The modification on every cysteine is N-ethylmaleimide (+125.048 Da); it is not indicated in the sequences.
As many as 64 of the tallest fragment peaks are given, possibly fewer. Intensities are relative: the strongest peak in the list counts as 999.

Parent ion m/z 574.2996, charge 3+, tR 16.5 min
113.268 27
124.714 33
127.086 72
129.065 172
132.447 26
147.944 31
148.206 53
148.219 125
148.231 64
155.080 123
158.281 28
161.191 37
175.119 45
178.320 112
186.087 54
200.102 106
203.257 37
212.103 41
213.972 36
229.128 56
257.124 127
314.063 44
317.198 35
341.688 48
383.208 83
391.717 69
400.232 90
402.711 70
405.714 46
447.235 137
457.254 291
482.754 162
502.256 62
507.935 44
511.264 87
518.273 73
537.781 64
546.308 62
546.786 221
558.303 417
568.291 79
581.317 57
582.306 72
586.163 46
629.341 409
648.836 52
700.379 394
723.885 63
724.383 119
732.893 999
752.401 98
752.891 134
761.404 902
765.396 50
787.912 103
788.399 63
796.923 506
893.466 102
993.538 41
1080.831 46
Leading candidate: GAAGPARPAGSQAATGPQR (very high, 99%)
Elemental formula: C70H117N27O24
Calculated monoisotopic mass: 1719.8765 Da
Mass error: +0.3 ppm
Explained intensity: 82%
From protein: Pre-mRNA-splicing factor PRP46 (FGENESH: predicted gene_1.361, A0A0K3C7P3)
Position in protein: 70-88
Measured neutral mass: 1719.877 Da
Order not shown by the fragments: G1-A2, P5-A6, P8-S11, P17-Q18
Explained peaks: internal-GP-CO at 127.086 | b2 at 129.065 | internal-GP at 155.080 | y1 at 175.119 | b3 at 200.102 | y4++ at 229.128 | b4 at 257.124 | y7-H2O++ at 341.688 | y3-NH3 at 383.208 | y3 at 400.232 | y8-H2O++ at 405.714 | b11++ at 447.235 | y4 at 457.254 | b12-H2O++ at 502.256 | y16+++ at 507.935 | b12++ at 511.264 | b13-H2O++ at 537.781 | b13++ at 546.786 | y5 at 558.303 | p-H2O+++ at 568.291 | b7 at 581.317 | b14++ at 582.306 | y6 at 629.341 | y13++ at 648.836 | y7 at 700.379 | y15-H2O++ at 723.885 | y15-NH3++ at 724.383 | y15++ at 732.893 | y16-H2O++ at 752.401 | y16-NH3++ at 752.891 | y16++ at 761.404 | y17-H2O++ at 787.912 | y17-NH3++ at 788.399 | y17++ at 796.923 | b11 at 893.466

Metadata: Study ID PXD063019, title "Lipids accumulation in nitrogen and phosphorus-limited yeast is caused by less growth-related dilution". Species listed for the study: Yarrowia lipolytica and Rhodotorula toruloides. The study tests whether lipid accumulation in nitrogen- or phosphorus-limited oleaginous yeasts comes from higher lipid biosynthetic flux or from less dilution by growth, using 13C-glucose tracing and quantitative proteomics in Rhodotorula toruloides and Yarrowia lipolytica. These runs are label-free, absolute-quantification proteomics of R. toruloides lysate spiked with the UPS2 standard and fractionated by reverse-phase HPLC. The sample: strain: IFO0880; material: cells; method: label-free data-dependent acquisition, Orbitrap Fusion Lumos. The protease here was trypsin. Dissociation method: HCD.